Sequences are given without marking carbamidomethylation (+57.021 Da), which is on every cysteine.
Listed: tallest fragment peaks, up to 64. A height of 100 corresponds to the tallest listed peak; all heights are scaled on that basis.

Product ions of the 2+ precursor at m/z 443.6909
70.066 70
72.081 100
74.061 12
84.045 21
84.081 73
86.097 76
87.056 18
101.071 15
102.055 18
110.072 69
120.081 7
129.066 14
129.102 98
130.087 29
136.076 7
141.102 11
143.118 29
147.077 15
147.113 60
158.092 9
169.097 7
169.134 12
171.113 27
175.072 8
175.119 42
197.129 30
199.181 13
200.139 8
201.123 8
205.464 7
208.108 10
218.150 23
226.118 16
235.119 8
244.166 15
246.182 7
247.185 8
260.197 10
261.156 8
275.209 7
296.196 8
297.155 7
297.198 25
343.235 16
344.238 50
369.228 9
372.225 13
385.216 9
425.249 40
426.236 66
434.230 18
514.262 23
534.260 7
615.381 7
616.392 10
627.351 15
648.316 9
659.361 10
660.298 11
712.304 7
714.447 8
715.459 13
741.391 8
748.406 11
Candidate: SSNEFM(ox)R 0.85
Molecular formula: C35H55N11O14S; Share of listed intensity explained: 10%; Cleavages seen: 2 of 6; Protein match: Fanconi anemia group I protein (FANCI, Q9NVI1); Residues: 834-840; Order not shown by the fragments: N3-M6
Peak annotations:
- y1, 175.119
- y5, 712.304
- b2, 175.072
- y1-NH3, 158.092
- a2, 147.077
- Imm-E-H2O, 84.045
- Imm-N, 87.056
- Imm-E, 102.055
- Imm-F, 120.081

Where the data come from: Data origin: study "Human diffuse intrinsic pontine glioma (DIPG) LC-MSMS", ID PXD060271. Taxon: Homo sapiens. Whole cell lysates pulled down with anti-Flag affinity gel; eluates run on SDS-PAGE, Coomassie-stained, all bands excised and in-gel digested; LC-MS/MS on Q Exactive HF; proteins searched against human UniProt at 1% FDR. Proteins were digested with trypsin. Instrument: Q Exactive HF; fragmentation: HCD.